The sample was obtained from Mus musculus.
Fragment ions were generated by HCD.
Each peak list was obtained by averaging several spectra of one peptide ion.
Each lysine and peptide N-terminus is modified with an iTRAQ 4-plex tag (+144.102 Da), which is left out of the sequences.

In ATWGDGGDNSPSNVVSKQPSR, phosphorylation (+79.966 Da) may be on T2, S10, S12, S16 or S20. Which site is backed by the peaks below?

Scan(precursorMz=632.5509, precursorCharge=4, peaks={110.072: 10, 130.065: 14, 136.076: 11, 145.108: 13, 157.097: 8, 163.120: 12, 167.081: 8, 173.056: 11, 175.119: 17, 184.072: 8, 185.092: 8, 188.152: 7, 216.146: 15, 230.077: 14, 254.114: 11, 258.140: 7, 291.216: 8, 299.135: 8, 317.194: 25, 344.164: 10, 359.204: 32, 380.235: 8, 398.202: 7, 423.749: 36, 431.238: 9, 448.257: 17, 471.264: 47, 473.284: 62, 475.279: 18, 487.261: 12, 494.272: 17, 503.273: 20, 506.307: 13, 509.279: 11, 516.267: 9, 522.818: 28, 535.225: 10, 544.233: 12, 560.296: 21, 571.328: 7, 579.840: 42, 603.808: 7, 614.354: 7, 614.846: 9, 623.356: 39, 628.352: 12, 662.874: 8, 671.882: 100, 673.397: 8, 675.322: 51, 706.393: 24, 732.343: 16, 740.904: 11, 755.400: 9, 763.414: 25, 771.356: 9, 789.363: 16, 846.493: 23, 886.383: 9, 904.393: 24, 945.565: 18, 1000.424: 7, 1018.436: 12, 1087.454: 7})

ATWGDGGDNS[+79.9663]PSNVVSKQPSR, modified at S10. A fit to y(11)³⁺ at 448.257, y(10)²⁺ at 623.356 and y(11)²⁺ at 671.882 is obtained with S10 and not with S12. It is S10, and not S16, that fits y(7)²⁺ at 473.284, y(9)²⁺ at 579.840 and y(11)²⁺ at 671.882. Ion evidence (b(2) at 317.194, b(5) at 675.322 and b(8) at 904.393) fits S10, not T2.

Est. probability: 0.95
Fragment matches: 671.882 y(11)²⁺, 473.284 y(7)²⁺, 675.322 b(5), 579.840 y(9)²⁺, 623.356 y(10)²⁺, 423.749 y(6)²⁺, 359.204 y(3), 522.818 y(8)²⁺, 317.194 b(2), 763.414 y(13)-H3PO4²⁺, 706.393 y(12)-H3PO4²⁺, 904.393 b(8), 846.493 y(6), 560.296 b(4), 503.273 b(3), 945.565 y(7), 475.279 a(3), 448.257 y(11)³⁺, 175.119 y(1), 732.343 b(6), 789.363 b(7), 216.146 b(1), 230.077 int. DN, 145.108 whole tag, 487.261 y(4), 1018.436 b(9), 173.056 int. GD, 614.846 y(10)-NH3²⁺, 886.383 b(8)-H2O, 771.356 y(20)³⁺, 157.097 int. PS-CO, 167.081 int. PS-H2O, 299.135 int. PSN, 380.235 y(5)²⁺, 662.874 y(11)-H2O²⁺, 185.092 int. PS, 188.152 a(1), 614.354 y(10)-H2O²⁺, 1087.454 b(10)-H3PO4, 1000.424 b(9)-H2O, 398.202 int. PSNV, 571.328 y(9)-NH3²⁺